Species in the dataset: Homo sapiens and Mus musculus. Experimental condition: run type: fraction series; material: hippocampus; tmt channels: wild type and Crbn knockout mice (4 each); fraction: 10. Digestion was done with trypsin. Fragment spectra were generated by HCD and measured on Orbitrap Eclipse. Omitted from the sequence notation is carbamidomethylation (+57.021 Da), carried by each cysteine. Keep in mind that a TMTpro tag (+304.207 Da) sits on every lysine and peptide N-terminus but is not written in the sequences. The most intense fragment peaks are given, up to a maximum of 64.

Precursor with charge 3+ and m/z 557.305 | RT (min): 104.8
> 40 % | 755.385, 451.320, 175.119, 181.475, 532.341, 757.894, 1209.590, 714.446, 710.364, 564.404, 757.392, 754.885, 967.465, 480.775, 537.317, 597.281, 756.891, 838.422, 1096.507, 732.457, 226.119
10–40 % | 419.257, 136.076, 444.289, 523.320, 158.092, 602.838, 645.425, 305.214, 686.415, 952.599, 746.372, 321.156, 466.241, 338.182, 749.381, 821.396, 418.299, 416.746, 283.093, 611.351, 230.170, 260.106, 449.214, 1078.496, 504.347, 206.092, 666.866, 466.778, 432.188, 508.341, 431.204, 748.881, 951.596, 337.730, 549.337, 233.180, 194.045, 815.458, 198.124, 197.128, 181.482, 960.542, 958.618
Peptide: RLEEQLMQYR (99%)
Modified residues: only the fixed ones | Chemical formula: C66[13C]7H121N19[15N]2O21S | Calculated mass: 1668.8942 Da | Cleavages seen: 9 of 9 | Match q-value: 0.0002 | Observed mass: 1668.893 Da | Order not shown by the fragments: none
Peak labels: 175.119 y1, 338.182 y2, 466.241 y3, 597.281 y4, 710.364 y5, 838.422 y6, 967.465 y7, 1096.507 y8, 1209.590 y9, 416.746 b4 2+, 960.542 b5, 480.775 b5 2+, 537.317 b6 2+, 602.838 b7 2+, 666.866 b8 2+, 158.092 y1-NH3, 321.156 y2-NH3, 449.214 y3-NH3, 821.396 y6-NH3, 1078.496 y8-H2O, 686.415 b3-NH3, 815.458 b4-NH3, 136.076 imm Y, 305.214 intact tag